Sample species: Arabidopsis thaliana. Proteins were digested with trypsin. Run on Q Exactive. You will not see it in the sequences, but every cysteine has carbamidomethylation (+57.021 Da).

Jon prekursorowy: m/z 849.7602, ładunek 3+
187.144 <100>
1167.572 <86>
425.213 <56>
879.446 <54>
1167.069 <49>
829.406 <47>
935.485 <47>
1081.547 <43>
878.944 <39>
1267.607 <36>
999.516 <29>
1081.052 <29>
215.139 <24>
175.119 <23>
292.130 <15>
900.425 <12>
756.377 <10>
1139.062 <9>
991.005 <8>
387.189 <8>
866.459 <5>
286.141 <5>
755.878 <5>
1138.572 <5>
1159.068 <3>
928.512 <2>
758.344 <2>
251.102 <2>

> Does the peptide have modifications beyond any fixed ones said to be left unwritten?
No, there is none to report.

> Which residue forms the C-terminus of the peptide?
R, that is, arginine.

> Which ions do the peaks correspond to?
y1 +R 175.119, y3 +SY 425.213, y6 +FAD 758.344, y8 +AA 900.425, y12 1267.607, y14++ +SR 755.878, y15++ +F 829.406, y16++ +V 878.944, y17++ +L 935.485, y18++ +Q 999.516, y19++ +Y 1081.052, y20++ +D 1138.572, y21++ +G 1167.069, b2 +TL 215.139, b4 +GD 387.189, y18-NH3++ 991.005, a2 187.144, internal SY 251.102, internal LGD 286.141, internal YQ 292.130, y16++ isotope 879.446, y19++ isotope 1081.547, y21++ isotope 1167.572

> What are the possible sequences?
TLGDYQLVFSRPGNVAAFADSYR (confidence 99%)

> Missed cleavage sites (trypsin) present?
Missed cleavages: none.

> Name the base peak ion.
The ion at m/z 187.144 is a2, corresponding to the first 2 residues (TL), charge 1+, minus CO.

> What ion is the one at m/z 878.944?
For m/z 878.944, the assignment is y16++: the last 16 residues (VFSRPGNVAAFADSYR), charge 2+.